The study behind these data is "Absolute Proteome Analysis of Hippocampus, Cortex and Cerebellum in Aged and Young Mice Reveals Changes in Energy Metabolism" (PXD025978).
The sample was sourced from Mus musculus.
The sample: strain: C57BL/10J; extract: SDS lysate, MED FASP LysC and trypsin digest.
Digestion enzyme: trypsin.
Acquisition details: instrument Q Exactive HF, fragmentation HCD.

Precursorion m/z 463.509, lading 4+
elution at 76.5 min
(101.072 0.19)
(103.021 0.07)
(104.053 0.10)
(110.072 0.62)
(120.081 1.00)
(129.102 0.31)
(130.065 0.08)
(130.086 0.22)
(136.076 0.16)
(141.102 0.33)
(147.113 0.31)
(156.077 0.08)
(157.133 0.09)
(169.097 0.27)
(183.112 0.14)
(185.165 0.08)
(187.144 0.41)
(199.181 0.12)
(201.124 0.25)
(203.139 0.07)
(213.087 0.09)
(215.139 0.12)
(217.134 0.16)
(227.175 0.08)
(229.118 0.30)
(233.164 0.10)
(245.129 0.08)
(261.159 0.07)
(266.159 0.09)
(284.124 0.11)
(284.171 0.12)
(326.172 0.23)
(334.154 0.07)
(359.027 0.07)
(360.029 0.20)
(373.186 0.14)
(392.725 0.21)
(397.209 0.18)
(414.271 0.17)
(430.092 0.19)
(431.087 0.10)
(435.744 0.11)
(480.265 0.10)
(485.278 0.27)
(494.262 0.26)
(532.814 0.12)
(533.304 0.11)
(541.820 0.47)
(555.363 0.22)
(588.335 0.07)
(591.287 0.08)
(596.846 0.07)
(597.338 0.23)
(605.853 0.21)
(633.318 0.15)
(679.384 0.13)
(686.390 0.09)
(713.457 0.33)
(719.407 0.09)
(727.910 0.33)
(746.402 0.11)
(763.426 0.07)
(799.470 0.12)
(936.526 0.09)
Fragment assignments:
- y1, 147.11
- y2, 284.17
- y7^2, 435.74
- y8^2, 485.28
- y9^2, 541.82
- y10^2, 605.85
- y11^2, 679.38
- y12^2, 727.91
- y13^2, 763.43
- b2, 229.12
- b3, 326.17
- b4, 397.21
- b5, 494.26
- y1-H2O, 129.10
- y1-NH3, 130.09
- y2-H2O, 266.16
- y9-H2O^2, 532.81
- y9-NH3^2, 533.30
- y10-H2O^2, 596.85
- y10-NH3^2, 597.34
- a2, 201.12
- internal PA-CO, 141.10
- internal PA, 169.10
- internal DP, 213.09
- internal PF-CO, 217.13
- internal PF, 245.13
- internal DPA, 284.12
- internal PFQ, 373.19
- immonium Q, 101.07
- immonium H, 110.07
- immonium F, 120.08
Proposed peptide: IDPAPFQLVERTSLHK
Match confidence: 99%
Other possibilities: none
Formula: C84H135N23O24
Monoisotopic mass: 1850.0050 Da